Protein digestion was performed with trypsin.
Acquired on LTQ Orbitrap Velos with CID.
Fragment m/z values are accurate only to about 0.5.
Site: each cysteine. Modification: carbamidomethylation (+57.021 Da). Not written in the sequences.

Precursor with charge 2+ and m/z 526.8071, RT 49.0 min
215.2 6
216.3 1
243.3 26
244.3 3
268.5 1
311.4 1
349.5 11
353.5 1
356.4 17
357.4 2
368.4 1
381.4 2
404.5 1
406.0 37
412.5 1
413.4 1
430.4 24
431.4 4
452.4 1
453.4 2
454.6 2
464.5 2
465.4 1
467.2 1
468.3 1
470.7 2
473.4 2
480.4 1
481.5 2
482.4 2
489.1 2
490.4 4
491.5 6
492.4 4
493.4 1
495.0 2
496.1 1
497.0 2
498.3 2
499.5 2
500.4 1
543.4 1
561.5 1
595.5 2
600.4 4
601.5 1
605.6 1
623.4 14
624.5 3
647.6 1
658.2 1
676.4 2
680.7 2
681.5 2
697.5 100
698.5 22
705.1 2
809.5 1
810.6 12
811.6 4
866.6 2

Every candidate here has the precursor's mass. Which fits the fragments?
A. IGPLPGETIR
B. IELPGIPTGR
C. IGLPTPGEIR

Which one? B, IELPGIPTGR. Ion types: b and y; matched: 3 for A, 12 for B and 3 for C.

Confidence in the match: very high
Peak annotations:
ion	m/z
y7	697.5
y8(2+)	406.0
b2	243.3
y4	430.4
y7 13C	698.5
b3	356.4
b6	623.4
y8	810.6
y7(2+)	349.5
y4 13C	431.4
y6	600.4
y8 13C	811.6
b6 13C	624.5
b3 13C	357.4
y6 13C	601.5